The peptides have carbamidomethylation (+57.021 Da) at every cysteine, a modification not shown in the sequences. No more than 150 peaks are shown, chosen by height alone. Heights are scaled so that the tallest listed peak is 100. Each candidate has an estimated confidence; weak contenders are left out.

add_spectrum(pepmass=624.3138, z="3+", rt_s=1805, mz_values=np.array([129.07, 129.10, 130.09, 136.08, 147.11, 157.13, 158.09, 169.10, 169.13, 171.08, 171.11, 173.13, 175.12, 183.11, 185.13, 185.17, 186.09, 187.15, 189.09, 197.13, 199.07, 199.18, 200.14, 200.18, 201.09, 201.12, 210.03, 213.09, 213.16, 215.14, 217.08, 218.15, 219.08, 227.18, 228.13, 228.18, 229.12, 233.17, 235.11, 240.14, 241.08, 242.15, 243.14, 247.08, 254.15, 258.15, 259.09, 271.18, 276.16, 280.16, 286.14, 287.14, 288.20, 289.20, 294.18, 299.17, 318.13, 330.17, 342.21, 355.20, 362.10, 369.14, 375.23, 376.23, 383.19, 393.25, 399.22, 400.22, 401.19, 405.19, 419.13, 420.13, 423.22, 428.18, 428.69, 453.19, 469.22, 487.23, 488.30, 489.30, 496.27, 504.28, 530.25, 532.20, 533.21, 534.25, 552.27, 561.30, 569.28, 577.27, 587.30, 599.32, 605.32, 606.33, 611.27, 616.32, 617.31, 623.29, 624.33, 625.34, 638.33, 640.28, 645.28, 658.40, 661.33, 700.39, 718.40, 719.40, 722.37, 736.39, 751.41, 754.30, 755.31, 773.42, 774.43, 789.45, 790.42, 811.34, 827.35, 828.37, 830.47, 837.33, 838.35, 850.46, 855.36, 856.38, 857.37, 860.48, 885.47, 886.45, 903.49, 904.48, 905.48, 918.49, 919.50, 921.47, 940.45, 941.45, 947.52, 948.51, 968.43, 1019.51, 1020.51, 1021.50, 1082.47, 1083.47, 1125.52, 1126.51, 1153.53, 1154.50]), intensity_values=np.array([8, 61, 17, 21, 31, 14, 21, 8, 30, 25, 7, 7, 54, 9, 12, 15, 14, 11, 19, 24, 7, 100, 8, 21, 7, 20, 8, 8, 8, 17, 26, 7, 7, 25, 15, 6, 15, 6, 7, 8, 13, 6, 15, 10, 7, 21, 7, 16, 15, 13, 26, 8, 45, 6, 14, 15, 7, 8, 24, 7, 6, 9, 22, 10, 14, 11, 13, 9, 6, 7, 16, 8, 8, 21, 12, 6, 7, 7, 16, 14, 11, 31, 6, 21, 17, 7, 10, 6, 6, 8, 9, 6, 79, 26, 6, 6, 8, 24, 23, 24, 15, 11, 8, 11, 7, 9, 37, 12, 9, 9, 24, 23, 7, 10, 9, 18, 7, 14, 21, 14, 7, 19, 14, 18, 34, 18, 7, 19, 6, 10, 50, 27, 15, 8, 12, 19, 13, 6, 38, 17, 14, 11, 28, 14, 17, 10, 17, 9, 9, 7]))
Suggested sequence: [Gln->pyro-Glu]-QEQDRNTLNALTSELR
Posterior probability: 99%
Elemental formula: C76H127N25O30
Calculated monoisotopic mass: 1869.9181 Da
Precursor error: +0.8 ppm
Matched intensity: 29%
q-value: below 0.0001
Protein: Rootletin (Crocc, Q8CJ40)
Observed mass: 1869.920 Da
Peak identities: y1-NH3 = 158.09, y1 = 175.12, a2 = 213.09, b2 = 241.08, y2-NH3 = 271.18, y2 = 288.20, y2 M+1 = 289.20, int LNA = 299.17, int TSE = 318.13, b3 = 369.14, y3-NH3 = 400.22, b7 2+ = 428.18, y4 = 504.28, b10 2+ = 577.27, y5-H2O = 587.30, y5 = 605.32, y5 M+1 = 606.33, y11 2+ = 616.32, y6-H2O = 700.39, y6 = 718.40, b6 = 754.30, b6 M+1 = 755.31, y7 = 789.45, b7 = 855.36, y8-H2O = 885.47, y8-NH3 = 886.45, y8 = 903.49, y8 M+1 = 904.48, a8 = 940.45, a8 M+1 = 941.45, b8 = 968.43, b9 = 1082.47, b9 M+1 = 1083.47, a10 = 1125.52, b10 = 1153.53

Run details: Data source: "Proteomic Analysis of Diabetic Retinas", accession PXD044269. Sample from Mus musculus. Sample details: strain: C57BL/6J; material: retina; extract: global proteome (no glycan enrichment). Cleaved with trypsin. Fragmentation: HCD; instrument: LTQ Orbitrap Velos.